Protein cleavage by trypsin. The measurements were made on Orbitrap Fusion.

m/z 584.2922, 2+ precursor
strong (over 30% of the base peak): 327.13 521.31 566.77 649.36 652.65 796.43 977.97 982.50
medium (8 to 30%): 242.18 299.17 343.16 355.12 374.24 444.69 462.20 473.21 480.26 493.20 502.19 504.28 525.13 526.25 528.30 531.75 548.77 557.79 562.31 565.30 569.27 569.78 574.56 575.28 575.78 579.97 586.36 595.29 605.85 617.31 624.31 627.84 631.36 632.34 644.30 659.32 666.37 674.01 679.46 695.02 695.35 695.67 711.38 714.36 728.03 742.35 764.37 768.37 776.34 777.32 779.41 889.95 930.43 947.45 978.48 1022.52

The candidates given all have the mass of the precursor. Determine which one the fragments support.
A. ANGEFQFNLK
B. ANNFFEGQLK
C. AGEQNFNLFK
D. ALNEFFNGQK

Result: A, ANGEFQFNLK. b and y ions matched to peaks: 6 for A, 2 for B, 2 for C and 3 for D.

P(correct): 99%
Annotation: 374.24 y3 | 521.31 y4 | 649.36 y5 | 796.43 y6 | 982.50 y8 | 548.77 y9 2+ | 504.28 y4-NH3 | 632.34 y5-NH3 | 779.41 y6-NH3 | 355.12 b4-NH3 | 502.19 b5-NH3 | 776.34 b7-H2O | 777.32 b7-NH3 | 575.28 precursor-H2O 2+ | 575.78 precursor-NH3 2+ | 462.20 internal GEFQ